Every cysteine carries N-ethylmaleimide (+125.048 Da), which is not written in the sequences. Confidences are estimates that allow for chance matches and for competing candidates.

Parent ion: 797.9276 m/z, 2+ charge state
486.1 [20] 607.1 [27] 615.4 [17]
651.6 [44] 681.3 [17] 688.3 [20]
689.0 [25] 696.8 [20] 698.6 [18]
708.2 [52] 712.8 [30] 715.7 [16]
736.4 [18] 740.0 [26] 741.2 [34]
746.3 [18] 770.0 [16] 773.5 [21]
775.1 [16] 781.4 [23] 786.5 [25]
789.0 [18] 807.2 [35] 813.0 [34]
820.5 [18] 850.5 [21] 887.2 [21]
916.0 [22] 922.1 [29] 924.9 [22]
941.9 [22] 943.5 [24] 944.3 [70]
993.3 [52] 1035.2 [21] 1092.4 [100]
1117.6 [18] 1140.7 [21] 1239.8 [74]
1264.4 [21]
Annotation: {"b5-NH3": 486.1, "y5": 607.1, "b7": 689.0, "y6": 708.2, "y13++": 712.8, "b8-H2O": 770.0, "precursor-H2O++": 789.0, "y7": 807.2, "b9": 887.2, "y9": 1035.2, "y10": 1092.4, "y11": 1239.8, "b12": 1264.4}
Possible peptides:
1. AVNAFGEVVTEFLAK: high
Mods: none | Molecular formula: C74H115N17O22 | Theoretical neutral mass: 1593.8403 Da | Error: +0.2 ppm | Bond coverage: 9 of 14 | Order not fixed by the main ion series: A1-V2, N3-A4, E11-F12, L13-K15

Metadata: Proteolysis: trypsin. Tandem mass spectra were obtained on Orbitrap Fusion Lumos by means of CID fragmentation. Fragments were measured at unit resolution, so match them within 0.5 m/z.